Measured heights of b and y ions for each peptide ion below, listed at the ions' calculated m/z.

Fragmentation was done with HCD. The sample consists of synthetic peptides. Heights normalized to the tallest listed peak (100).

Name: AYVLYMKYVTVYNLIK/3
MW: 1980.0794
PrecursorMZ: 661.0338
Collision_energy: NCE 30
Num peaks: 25
147.113 15 y1
235.108 100 b2
260.197 12 y2
334.176 36 b3
373.281 3 y3
375.231 2 y6^2
447.260 8 b4
487.324 9 y4
610.324 8 b5
620.869 22 y10^2
650.387 49 y5
686.389 13 y11^2
741.364 8 b6
749.456 22 y6
767.921 32 y12^2
824.463 56 y13^2
850.503 66 y7
869.459 8 b7
873.997 44 y14^2
949.572 27 y8
1032.522 22 b8
1112.635 44 y9
1131.591 6 b9
1240.730 13 y10
1371.771 4 y11

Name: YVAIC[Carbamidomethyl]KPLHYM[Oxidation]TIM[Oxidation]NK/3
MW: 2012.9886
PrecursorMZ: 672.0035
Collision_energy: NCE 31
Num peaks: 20
147.113 19 y1
261.156 19 y2
263.139 100 b2
334.176 56 b3
408.191 22 y3
521.275 8 y4
535.244 8 y8^2
622.323 11 y5
623.326 6 b10^2
640.312 28 y10^2
704.360 17 y11^2
747.368 8 b12^2
769.358 8 y6
784.375 33 y12^2
840.917 17 y13^2
876.436 50 y14^2
877.427 19 b14^2
932.422 14 y7
1069.480 8 y8
1279.617 19 y10

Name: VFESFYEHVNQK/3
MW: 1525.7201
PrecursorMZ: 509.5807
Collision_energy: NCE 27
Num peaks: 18
147.113 7 y1
247.144 27 b2
275.171 3 y2
313.174 2 y5^2
376.187 2 b3
389.214 16 y3
459.227 12 y7^2
488.283 11 y4
532.762 20 y8^2
576.278 61 y9^2
625.342 21 y5
640.799 100 y10^2
714.333 85 y11^2
754.384 18 y6
917.448 21 y7
1039.452 2 b8
1064.516 7 y8
1151.548 12 y9

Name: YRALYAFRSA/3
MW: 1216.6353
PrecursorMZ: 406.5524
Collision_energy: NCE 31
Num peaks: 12
177.087 2 y2
276.150 1 y5^2
320.172 19 b2
333.188 15 y3
391.209 34 b3
480.257 77 y4
504.293 71 b4
521.285 1 b8^2
551.294 100 y5
667.356 23 b5
714.357 18 y6
738.393 2 b6

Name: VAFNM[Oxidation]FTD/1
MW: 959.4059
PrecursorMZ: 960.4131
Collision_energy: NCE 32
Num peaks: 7
171.113 49 b2
318.181 26 b3
382.161 43 y3
432.224 71 b4
529.196 43 y4
579.260 100 b5
726.328 23 b6

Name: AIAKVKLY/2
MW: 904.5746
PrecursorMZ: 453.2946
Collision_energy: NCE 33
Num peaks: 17
182.081 65 y1
185.128 60 b2
256.166 13 b3
295.165 25 y2
325.715 9 y5^2
361.234 41 y6^2
362.758 8 b7^2
384.261 8 b4
417.776 26 y7^2
423.260 40 y3
483.329 30 b5
522.329 20 y4
611.424 9 b6
650.424 32 y5
721.461 100 y6
724.508 16 b7
834.545 3 y7

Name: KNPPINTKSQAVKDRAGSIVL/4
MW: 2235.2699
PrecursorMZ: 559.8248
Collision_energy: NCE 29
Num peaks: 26
132.102 62 y1
231.170 21 y2
243.145 13 b2
332.692 1 b6^2
340.198 3 b3
437.251 3 b4
490.780 3 b9^2
550.335 2 b5
554.809 3 b10^2
559.985 19 b15^3
583.664 3 b16^3
590.328 4 b11^2
631.682 34 b18^3
639.862 3 b12^2
664.378 5 b6
665.385 23 y19^3
669.376 100 b19^3
672.386 2 y13^2
702.399 46 b20^3
703.399 7 y20^3
765.425 3 b7
843.979 2 y16^2
947.019 6 b18^2
949.047 2 y18^2
980.552 2 b9
1003.561 7 b19^2

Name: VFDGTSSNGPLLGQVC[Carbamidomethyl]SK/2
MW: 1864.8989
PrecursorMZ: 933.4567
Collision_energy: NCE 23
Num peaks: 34
147.113 5 y1
234.145 13 y2
247.144 6 b2
362.171 5 b3
394.175 43 y3
419.193 3 b4
493.244 25 y4
520.240 11 b5
607.272 8 b6
621.302 9 y5
673.840 2 y13^2
678.324 100 y6
694.304 5 b7
724.364 3 y14^2
752.875 15 y15^2
791.408 29 y7
808.347 14 b8
810.388 30 y16^2
865.369 12 b9
883.923 9 y17^2
904.492 3 y8
1001.545 29 y9
1058.566 41 y10
1075.505 11 b11
1172.609 24 y11
1188.589 25 b12
1259.641 19 y12
1346.673 20 y13
1373.670 4 b14
1447.721 2 y14
1472.738 8 b15
1504.742 3 y15
1619.769 2 y16
1632.769 2 b16

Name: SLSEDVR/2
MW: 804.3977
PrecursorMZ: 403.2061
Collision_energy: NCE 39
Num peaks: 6
175.119 23 y1
201.123 7 b2
274.187 100 y2
389.214 7 y3
518.257 3 y4
605.289 30 y5